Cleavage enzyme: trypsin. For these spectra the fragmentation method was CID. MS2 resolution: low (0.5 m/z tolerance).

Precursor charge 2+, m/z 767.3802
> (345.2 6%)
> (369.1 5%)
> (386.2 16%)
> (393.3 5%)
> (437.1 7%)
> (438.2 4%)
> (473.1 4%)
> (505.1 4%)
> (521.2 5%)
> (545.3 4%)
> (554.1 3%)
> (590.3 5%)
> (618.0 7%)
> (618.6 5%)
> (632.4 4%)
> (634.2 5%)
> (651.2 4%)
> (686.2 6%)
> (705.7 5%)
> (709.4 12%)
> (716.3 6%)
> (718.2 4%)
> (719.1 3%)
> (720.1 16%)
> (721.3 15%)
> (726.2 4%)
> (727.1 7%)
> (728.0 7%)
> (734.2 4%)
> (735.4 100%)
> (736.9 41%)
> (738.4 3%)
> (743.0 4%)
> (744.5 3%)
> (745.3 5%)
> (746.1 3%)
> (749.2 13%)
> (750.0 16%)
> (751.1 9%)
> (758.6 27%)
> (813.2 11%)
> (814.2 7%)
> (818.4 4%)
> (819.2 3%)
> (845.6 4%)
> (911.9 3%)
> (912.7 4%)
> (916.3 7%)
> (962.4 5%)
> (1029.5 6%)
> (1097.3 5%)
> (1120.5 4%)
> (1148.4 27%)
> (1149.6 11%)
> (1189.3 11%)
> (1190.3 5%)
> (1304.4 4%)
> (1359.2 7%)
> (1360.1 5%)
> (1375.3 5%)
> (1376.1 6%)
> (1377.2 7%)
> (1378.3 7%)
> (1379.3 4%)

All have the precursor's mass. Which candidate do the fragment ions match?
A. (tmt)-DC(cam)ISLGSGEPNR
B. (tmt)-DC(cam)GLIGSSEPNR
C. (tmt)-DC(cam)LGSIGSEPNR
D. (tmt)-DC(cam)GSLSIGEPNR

Best fit: A

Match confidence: 99%
Fragment ions:
- 345.2: b1
- 369.1: y3-NH3
- 386.2: y3
- 505.1: b2
- 554.1: y5-H2O
- 590.3: a3
- 716.3: y7
- 758.6: parent-H2O(2+)
- 818.4: b5
- 916.3: y9
- 962.4: b7
- 1029.5: y10
- 1148.4: b9
- 1189.3: y11
- 1190.3: y11 isotope